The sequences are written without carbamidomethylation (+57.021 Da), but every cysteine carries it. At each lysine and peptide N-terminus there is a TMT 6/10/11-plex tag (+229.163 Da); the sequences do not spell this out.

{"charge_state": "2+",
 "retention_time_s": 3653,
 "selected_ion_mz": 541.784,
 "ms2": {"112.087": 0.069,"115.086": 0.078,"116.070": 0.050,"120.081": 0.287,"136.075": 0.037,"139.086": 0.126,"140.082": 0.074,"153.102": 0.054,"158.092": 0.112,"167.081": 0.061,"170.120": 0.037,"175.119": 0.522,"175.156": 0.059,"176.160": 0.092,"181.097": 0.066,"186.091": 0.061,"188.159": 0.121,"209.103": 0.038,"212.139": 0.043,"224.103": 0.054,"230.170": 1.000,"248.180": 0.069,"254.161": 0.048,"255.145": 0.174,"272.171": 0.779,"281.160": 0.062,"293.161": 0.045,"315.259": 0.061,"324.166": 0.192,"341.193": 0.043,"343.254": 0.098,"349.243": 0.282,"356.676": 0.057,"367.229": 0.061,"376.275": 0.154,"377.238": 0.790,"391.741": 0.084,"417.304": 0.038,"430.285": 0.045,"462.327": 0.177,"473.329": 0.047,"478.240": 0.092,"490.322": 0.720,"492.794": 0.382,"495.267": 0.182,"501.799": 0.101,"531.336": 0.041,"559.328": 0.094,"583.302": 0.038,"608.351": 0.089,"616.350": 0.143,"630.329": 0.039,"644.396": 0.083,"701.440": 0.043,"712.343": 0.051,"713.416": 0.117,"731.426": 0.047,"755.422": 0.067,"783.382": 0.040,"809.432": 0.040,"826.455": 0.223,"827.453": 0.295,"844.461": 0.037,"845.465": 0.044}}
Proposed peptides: {"FLPGS(ph)PR": "99%"}
Mods: phosphorylation on S5
Calculated monoisotopic mass: 1081.5524 Da
Intensity explained: 63%
Bond coverage: 5 of 6
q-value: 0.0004
Organism: Homo sapiens
Precursor neutral mass: 1081.553 Da
Order not fixed by the main ion series: P3-G4
Assigned peaks: immonium R-NH3 at 112.087, immonium F at 120.081, y1-NH3 at 158.092, y1 at 175.119, intact tag at 230.170, y2-H2O at 254.161, y2-NH3 at 255.145, y2 at 272.171, y3-H3PO4 at 341.193, a1 at 349.243, b1 at 377.238, a2 at 462.327, b2 at 490.322, parent-H3PO4++ at 492.794, y5-H3PO4 at 495.267, y6-H3PO4 at 608.351, b4 at 644.396, b5-H3PO4 at 713.416

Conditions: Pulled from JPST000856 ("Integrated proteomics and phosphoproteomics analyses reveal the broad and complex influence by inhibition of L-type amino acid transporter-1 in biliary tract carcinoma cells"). The sample comes from Homo sapiens. The sample: strain: KKU-213; material: biliary tract cancer cells; extract: IMAC phosphopeptide enrichment. Digested with trypsin. Mass spectrometer: Q Exactive.